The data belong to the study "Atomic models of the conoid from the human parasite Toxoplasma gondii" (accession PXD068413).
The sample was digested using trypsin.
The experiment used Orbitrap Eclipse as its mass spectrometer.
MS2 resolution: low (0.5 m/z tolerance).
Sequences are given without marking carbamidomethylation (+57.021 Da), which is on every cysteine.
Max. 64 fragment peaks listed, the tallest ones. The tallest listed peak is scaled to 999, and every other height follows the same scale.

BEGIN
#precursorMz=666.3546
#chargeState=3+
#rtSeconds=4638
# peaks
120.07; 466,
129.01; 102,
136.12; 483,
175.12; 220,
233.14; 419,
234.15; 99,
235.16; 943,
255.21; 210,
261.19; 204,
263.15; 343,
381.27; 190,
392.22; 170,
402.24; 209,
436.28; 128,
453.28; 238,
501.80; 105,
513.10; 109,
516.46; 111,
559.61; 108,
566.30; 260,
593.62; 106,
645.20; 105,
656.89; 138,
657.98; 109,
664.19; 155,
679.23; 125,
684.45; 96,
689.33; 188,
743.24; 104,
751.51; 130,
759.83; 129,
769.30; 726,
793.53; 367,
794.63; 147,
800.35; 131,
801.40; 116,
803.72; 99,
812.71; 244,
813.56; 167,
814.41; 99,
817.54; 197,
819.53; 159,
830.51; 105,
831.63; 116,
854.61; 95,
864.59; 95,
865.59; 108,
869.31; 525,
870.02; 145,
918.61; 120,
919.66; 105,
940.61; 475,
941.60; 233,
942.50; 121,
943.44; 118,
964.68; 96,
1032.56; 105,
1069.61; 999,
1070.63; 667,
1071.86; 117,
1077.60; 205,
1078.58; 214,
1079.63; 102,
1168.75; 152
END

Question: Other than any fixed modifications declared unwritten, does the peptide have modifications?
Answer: No.

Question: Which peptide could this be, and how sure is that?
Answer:
1) FILSPLFTHQEPVESPR, probability 99%

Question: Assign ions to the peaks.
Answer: 175.12: y1 | 684.45: y6 | 1078.58: y9 | 664.19: y11(2+) | 769.30: y13(2+) | 513.10: y13(3+) | 812.71: y14(2+) | 869.31: y15(2+) | 261.19: b2 | 255.21: y2-17 | 854.61: b15-18(2+) | 233.14: a2 | 120.07: imm F | 1079.63: y9 iso1

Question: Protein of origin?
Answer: Palmitoyltransferase (TGME49_269150, S8G9A9), residues 30 to 46.

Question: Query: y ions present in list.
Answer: y1, y6, y9, y11, y13, y14 and y15.

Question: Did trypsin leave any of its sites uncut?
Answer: There are none.